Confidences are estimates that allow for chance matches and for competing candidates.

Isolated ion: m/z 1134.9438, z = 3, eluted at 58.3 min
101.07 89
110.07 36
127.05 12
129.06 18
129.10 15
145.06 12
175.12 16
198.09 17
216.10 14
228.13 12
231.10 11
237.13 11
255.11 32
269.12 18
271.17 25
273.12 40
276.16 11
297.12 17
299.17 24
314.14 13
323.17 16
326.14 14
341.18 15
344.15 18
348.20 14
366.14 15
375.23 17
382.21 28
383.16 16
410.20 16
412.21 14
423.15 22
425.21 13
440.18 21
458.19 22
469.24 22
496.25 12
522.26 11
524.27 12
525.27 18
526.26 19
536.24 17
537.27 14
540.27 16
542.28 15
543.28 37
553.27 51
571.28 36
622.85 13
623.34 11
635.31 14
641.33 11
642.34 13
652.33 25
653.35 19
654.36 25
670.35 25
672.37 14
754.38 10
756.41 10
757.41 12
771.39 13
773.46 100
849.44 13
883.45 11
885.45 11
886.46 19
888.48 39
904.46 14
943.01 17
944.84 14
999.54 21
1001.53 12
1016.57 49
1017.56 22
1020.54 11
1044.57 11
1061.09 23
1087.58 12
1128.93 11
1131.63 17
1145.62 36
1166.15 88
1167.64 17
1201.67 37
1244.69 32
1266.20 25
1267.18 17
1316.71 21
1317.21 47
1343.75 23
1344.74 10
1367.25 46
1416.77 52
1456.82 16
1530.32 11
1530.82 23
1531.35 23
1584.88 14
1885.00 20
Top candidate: GSQAGGIVTTEAPIHVSNVQLVVEKDGNKVVTR (0.99)
Elemental formula: C146H248N44O49
Calculated monoisotopic mass: 3401.8267 Da
Precursor error: -5.0 ppm
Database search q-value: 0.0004
Protein match: Large ribosomal subunit protein uL24 (rplX, Q9L0C9)
Taxon: Streptomyces coelicolor
Observed mass: 3401.810 Da
Residues whose order the peaks leave open: G1-S2, A4-G6, P13-I14, H15-V16, S17-V19, G27-V30
Matched peaks:
Q immonium 101.07
H immonium 110.07
b(2)-H2O 127.05
int. AG 129.06
b(2) 145.06
y(1) 175.12
int. SQ-H2O 198.09
int. SQ 216.10
int. VQ 228.13
int. TE 231.10
int. HV 237.13
b(3)-H2O 255.11
b(3) 273.12
y(2) 276.16
int. AGGI 299.17
b(4)-H2O 326.14
int. PIH 348.20
y(3) 375.23
b(5)-H2O 383.16
b(6)-H2O 440.18
b(6) 458.19
a(7) 543.28
b(7)-H2O 553.27
b(7) 571.28
y(11)²⁺ 622.85
b(8)-H2O 652.33
b(8) 670.35
b(9) 771.39
y(7) 773.46
y(8) 888.48
y(17)²⁺ 943.01
y(9)-NH3 999.54
y(9) 1016.57
y(19)²⁺ 1061.09
parent-H2O³⁺ 1128.93
y(10) 1145.62
y(21)²⁺ 1166.15
y(22)²⁺ 1201.67
y(11) 1244.69
y(23)²⁺ 1266.20
y(24)²⁺ 1316.71
y(24)²⁺ M+1 1317.21
y(12) 1343.75
y(25)²⁺ 1367.25
y(26)²⁺ 1416.77
y(13) 1456.82
y(14) 1584.88

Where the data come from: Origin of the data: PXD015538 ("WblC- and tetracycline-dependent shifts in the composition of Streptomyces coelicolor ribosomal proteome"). Sample origin: Streptomyces coelicolor A3(2). Conditions of this sample: strain: A3(2); material: 70S ribosome fraction; genotype: wblC deletion mutant; treatment: tetracycline; dose: 0.25 µg/ml; time: 2 h. Digestion was done with trypsin. Spectra were acquired by HCD fragmentation; the instrument was Q Exactive.